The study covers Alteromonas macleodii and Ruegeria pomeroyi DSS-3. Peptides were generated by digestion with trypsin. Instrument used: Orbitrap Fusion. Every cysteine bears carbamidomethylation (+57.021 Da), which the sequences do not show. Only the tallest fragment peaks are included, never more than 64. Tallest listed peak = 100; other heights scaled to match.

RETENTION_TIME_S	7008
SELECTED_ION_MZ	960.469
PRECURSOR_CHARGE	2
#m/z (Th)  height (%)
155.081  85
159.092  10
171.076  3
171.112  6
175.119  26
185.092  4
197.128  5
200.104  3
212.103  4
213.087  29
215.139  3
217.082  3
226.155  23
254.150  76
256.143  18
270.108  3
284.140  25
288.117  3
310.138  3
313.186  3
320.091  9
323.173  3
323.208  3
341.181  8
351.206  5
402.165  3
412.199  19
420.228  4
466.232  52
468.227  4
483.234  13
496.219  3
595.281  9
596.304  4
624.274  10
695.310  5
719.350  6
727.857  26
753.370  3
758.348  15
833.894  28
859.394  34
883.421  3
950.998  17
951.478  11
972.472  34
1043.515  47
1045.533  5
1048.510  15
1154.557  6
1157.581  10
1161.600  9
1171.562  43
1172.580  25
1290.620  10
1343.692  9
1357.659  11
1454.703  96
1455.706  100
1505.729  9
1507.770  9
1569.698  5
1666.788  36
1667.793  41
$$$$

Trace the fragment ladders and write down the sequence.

The precursor ion (m/z 960.469, charge 2+) has a neutral mass of 1918.923 Da.

y ladder (C-terminus first), start = water + proton (19.018):
y1 175.119: +156.101 = R
y? 595.281: +420.162 = a gap, not read here
y? 758.348: +163.067 = Y
y? 859.394: +101.046 = T
y? 972.472: +113.078 = L/I
y? 1043.515: +71.043 = A
y? 1171.562: +128.047 = Q
y? 1357.659: +186.097 = W
y? 1666.788: +309.129 = a gap, not read here
From the end of the y ladder to the whole peptide (MH+): 253.14 = maybe P + R; order not shown

b series, N-terminal end first, starting from the mass of a proton (1.007):
b2 155.081: +154.074 = maybe G + P; order not shown
b3 254.150: +99.069 = V
b4 351.206: +97.056 = P
b5 466.232: +115.026 = D
b? 1454.703: +988.471 = a gap, not read here
Delta mass, final b ion to full peptide (MH+ minus water): 447.22 = a gap, not read here

Between the cleavages of b 466.232 and y 1357.659, by the precursor mass: 97.05 = P
Between the cleavages of b 1454.703 and y 595.281, by the precursor mass: 129.05 = E
Between the cleavages of b 1454.703 and y 175.119, by the precursor mass: 291.12 = maybe Q + Y; order not shown

That gives [154.074 Da]VPDPWQALTYE[291.12 Da]R; these steps do not settle the rest. L = Leu or Ile.

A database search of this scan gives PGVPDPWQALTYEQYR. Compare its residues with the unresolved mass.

Gap 154.074 -> PG (154.074)
Gap 291.12 -> QY (291.122)
Calculated mass 1918.921 Da; observed 1918.923 Da.

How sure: 99%
Explained peaks: b13 13C = 1455.706, b13 = 1454.703, b2 = 155.081, b3 = 254.150, b5 = 466.232, y8 = 1043.515, y9 = 1171.562, y13 13C = 1667.793, y13 = 1666.788, y6 = 859.394, y7 = 972.472, internal PD = 213.087, y13(2+) = 833.894, y11(2+) = 727.857, y1 = 175.119, internal PW = 284.140, a3 = 226.155, internal PWQ = 412.199, internal PW-CO = 256.143, y5 = 758.348, internal PWQA = 483.234, y10 = 1357.659, Imm-W = 159.092, internal PDPWQ = 624.274, y4 = 595.281, y11-NH3(2+) = 719.350, y9-NH3 = 1154.557, internal VP = 197.128, internal PDPWQA = 695.310, b4 = 351.206, internal PD-CO = 185.092, y14(2+) = 883.421, internal PDP = 310.138, internal PDPW = 496.219, internal QA = 200.104, internal QAL = 313.186, internal LT = 215.139, a4 = 323.208